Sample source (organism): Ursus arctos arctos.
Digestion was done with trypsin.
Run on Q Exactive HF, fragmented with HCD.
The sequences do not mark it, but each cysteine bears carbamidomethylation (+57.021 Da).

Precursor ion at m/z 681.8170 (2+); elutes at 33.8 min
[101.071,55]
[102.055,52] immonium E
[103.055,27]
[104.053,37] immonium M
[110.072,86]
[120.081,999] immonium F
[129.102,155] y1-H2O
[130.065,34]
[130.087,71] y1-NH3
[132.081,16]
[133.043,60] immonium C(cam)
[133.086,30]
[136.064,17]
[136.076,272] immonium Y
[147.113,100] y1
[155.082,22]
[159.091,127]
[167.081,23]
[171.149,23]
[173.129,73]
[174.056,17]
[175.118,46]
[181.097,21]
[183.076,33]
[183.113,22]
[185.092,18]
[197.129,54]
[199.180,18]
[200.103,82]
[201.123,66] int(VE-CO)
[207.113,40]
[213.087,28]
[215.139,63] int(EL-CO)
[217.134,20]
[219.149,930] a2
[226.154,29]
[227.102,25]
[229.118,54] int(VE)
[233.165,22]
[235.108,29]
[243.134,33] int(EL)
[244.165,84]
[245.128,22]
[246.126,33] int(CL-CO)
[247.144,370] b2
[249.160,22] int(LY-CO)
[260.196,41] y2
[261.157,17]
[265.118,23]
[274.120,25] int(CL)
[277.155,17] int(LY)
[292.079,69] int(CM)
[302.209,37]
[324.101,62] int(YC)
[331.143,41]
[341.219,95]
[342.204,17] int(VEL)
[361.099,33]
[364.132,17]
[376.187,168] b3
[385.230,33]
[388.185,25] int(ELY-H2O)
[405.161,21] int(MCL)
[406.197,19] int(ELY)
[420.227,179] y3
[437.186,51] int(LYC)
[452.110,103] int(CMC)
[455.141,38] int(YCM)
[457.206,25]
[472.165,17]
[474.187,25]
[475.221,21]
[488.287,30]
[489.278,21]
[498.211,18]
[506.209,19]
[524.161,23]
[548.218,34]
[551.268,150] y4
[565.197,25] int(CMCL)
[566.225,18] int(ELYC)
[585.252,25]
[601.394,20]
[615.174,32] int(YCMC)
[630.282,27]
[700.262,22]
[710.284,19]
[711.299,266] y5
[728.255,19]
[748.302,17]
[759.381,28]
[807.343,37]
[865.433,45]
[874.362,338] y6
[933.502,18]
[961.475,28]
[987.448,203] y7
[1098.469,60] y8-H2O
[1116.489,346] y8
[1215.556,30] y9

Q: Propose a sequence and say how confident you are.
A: FVELYCMCLK [99%]

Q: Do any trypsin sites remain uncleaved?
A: None were missed.